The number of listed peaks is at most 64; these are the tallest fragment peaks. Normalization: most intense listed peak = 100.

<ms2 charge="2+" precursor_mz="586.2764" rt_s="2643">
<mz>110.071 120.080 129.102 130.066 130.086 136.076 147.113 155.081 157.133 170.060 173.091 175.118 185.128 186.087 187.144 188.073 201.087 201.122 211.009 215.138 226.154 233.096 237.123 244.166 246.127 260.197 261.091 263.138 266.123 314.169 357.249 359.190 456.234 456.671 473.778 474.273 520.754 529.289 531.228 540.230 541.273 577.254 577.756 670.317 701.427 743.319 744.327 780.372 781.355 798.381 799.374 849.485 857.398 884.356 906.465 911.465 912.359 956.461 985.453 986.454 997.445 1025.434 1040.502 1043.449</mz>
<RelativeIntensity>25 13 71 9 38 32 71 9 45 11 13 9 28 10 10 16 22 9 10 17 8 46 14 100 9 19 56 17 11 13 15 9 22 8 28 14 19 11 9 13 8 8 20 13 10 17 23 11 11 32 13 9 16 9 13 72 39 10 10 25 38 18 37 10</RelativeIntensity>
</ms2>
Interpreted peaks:
147.113 → y1 +K
260.197 → y2 +L
670.317 → y5 +E[Cation:Na]MQ
798.381 → y6 +Q
911.465 → y7 +L
456.234 → y7²⁺
1040.502 → y8 +E
520.754 → y8²⁺
261.091 → b2 +ME
912.359 → b7
1025.434 → b8 +L
129.102 → y1-H2O
130.086 → y1-NH3
780.372 → y6-H2O
781.355 → y6-NH3
233.096 → a2
884.356 → a7
997.445 → a8
577.756 → precursor-NH3²⁺
Leading candidate: MELQEMQLK with a sodium ion in place of a proton (+21.982 Da) (unlocalised), probability 90%
Protein match: Tropomyosin beta chain (Tpm2, P58774); Location: 141-149; Organism: Mus musculus

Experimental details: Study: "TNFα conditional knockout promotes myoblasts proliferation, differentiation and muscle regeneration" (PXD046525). Source species: Mus musculus. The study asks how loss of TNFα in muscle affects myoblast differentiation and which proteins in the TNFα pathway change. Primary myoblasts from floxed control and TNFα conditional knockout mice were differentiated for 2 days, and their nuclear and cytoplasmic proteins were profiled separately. Experimental condition: material: primary myoblasts; genotype: floxed control (Tnf flox); time: 2 days differentiation; extract: nuclear protein fraction. Proteins were cut into peptides with trypsin. Data were collected with HCD fragmentation on Orbitrap Exploris 480.